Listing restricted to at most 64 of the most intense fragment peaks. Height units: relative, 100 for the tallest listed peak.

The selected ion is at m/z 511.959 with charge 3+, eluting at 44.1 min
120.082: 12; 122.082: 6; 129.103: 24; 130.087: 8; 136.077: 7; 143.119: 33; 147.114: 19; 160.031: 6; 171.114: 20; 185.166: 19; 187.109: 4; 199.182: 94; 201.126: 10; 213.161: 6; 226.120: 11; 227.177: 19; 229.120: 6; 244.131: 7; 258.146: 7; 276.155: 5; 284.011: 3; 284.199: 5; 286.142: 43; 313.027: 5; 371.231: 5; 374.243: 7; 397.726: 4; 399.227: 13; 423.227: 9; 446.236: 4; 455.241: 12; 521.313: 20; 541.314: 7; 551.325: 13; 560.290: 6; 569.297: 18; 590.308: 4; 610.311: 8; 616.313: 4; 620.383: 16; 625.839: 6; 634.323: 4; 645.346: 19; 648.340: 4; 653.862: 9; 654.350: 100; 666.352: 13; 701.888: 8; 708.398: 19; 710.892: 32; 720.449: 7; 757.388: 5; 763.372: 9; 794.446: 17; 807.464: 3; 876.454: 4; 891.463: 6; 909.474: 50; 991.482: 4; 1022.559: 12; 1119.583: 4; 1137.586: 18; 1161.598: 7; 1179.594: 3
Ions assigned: 120.082 [F immonium] | 129.103 [y1-H2O] | 130.087 [y1-NH3] | 143.119 [internal-IG-CO] | 147.114 [y1] | 171.114 [internal-IG] | 199.182 [a2] | 201.126 [internal-ID-CO] | 227.177 [b2] | 229.120 [internal-ID] | 244.131 [internal-N(deam)K] | 258.146 [y2-H2O] | 276.155 [y2] | 284.199 [b3] | 286.142 [internal-GID] | 397.726 [y6++] | 399.227 [internal-IGID] | 423.227 [y3] | 446.236 [y7-H2O++] | 455.241 [y7++] | 551.325 [y4] | 560.290 [y9-H2O++] | 569.297 [y9++] | 625.839 [y10++] | 645.346 [y11-H2O++] | 648.340 [y5-H2O] | 654.350 [y11++] | 666.352 [y5] | 701.888 [y12-H2O++] | 710.892 [y12++] | 794.446 [y6] | 891.463 [y7-H2O] | 909.474 [y7] | 1022.559 [y8] | 1119.583 [y9-H2O] | 1137.586 [y9]
ID: IIGIDLN(deam)KDKFEK
Posterior probability: 0.99
Could also be: n/a
Elemental formula: C70H116N16O22
Monoisotopic mass: 1532.8450 Da
Share of listed intensity explained: 76%
Bonds covered: 12 of 12
Protein match: All-trans-retinol dehydrogenase [NAD(+)] ADH7 (ADH7, P40394)
Position in protein: 231-243
Residues the ladder does not order: none

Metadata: Sample: Homo sapiens. The proteins underwent trypsin digestion. Fragmentation was done with HCD.